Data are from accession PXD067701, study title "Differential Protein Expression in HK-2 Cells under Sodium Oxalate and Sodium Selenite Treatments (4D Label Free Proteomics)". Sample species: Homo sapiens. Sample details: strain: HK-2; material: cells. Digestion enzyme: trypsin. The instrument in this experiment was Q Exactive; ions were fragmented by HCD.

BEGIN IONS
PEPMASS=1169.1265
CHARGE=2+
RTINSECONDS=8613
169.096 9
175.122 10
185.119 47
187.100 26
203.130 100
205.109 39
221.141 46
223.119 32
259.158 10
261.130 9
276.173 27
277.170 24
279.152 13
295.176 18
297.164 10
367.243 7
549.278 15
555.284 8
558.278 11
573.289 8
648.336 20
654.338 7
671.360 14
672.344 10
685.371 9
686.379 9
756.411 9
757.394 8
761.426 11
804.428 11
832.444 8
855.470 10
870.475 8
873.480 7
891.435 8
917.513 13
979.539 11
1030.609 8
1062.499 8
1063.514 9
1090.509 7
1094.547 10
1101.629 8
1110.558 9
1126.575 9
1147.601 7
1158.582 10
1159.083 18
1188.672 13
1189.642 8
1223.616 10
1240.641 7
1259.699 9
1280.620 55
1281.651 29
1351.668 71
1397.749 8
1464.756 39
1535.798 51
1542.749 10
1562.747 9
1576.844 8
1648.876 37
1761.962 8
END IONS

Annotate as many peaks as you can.
175.122	y1
276.173	y2
549.278	y5
648.336	y6
761.426	y7
832.444	y8
979.539	y9
1094.547	y10
1223.616	y11
1280.620	y12
1351.668	y13
1464.756	y14
1535.798	y15
1648.876	y16
1761.962	y17
873.480	b9
1576.844	b16
1110.558	y22-H2O 2+
558.278	b6-H2O
671.360	b7-H2O
672.344	b7-NH3
855.470	b9-H2O

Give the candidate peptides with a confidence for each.
#1 VFNGGTILAIAGEDFAIVASDTR: 99%

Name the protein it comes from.
Proteasome subunit beta type-1 (PSMB1, P20618), residues 34 to 56.

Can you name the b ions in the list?
b9 and b16.